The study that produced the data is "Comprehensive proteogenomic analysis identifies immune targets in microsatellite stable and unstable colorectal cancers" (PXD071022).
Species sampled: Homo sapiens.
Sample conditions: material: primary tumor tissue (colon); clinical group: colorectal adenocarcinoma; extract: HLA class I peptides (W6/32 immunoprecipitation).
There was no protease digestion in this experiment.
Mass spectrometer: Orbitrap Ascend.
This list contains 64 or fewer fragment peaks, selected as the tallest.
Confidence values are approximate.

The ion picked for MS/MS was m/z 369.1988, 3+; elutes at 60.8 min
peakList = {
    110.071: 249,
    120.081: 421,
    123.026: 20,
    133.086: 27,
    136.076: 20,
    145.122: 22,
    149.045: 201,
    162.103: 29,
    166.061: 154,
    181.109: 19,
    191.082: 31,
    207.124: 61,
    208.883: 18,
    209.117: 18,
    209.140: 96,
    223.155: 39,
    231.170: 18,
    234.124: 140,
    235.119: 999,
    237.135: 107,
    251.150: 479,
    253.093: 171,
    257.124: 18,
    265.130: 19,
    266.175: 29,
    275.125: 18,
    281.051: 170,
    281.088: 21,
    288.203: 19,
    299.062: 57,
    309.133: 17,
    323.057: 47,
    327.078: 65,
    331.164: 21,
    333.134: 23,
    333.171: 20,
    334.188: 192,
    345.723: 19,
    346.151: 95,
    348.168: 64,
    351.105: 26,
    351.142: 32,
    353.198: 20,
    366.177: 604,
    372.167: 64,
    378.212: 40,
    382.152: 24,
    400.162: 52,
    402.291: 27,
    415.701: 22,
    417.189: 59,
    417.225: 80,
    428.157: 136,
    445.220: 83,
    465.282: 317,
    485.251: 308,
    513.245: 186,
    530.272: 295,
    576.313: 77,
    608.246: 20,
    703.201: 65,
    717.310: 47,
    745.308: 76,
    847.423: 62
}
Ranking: {"IHDFQPHVI": "99%"}
Formula: C52H76N14O13 | Monoisotopic mass: 1104.5716 Da | Precursor error: +2.7 ppm | Intensity explained: 43% | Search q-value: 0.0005 | Source protein: Methionine adenosyltransferase 2 subunit beta (MAT2B, Q9NZL9) | Location: 82-90 | Taxon: Homo sapiens
Peak assignments:
b3: 366.177
b2: 251.150
Imm-F: 120.081
y4: 465.282
a4: 485.251
Imm-H: 110.071
internal-PHV: 334.188
b4: 513.245
y5-NH3: 576.313
b3-H2O: 348.168
internal-HDF: 400.162
a2: 223.155
y2: 231.170
b4 2+: 257.124